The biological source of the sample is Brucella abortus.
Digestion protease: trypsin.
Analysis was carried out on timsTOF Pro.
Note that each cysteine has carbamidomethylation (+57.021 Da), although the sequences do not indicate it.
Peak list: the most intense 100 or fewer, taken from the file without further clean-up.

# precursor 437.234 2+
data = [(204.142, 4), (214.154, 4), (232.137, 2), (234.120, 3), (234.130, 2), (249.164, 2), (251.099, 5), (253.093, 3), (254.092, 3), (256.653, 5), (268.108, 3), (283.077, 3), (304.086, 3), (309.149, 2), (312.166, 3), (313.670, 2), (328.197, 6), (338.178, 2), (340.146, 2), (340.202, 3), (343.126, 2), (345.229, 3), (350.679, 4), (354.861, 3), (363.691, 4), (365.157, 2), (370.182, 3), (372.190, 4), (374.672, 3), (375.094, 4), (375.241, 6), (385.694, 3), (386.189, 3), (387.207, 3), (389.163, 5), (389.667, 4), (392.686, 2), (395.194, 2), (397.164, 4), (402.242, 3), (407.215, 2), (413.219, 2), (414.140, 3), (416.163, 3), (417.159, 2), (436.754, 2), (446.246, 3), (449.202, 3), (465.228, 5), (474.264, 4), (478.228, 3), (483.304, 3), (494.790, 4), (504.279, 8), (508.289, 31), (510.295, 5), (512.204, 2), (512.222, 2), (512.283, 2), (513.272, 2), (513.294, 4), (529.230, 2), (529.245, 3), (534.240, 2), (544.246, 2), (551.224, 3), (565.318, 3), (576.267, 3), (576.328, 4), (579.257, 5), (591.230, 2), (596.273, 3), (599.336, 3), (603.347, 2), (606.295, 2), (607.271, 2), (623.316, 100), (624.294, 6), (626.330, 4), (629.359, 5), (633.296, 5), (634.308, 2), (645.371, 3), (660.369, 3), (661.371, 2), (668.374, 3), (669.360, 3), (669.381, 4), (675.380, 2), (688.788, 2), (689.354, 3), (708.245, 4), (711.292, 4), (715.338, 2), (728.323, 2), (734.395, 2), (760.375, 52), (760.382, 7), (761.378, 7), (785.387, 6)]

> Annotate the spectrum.
ion	m/z
y5+	623.316
y6+	760.375
y4+	508.289
y6+ M+1	761.378
y3-NH3+	328.197
y3+	345.229
b4+	529.245
int. DYLG	449.202
y5++	312.166
int. HD	253.093
y2+	232.137
y5-NH3+	606.295
a3+	338.178

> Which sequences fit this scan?
IHDYLGR - 0.98

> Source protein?
tRNA threonylcarbamoyladenosine biosynthesis protein TsaE (BruAb1_2075, Q57AG0), residues 477 to 483.

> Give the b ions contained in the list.
b4.

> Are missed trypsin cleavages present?
Count: 0.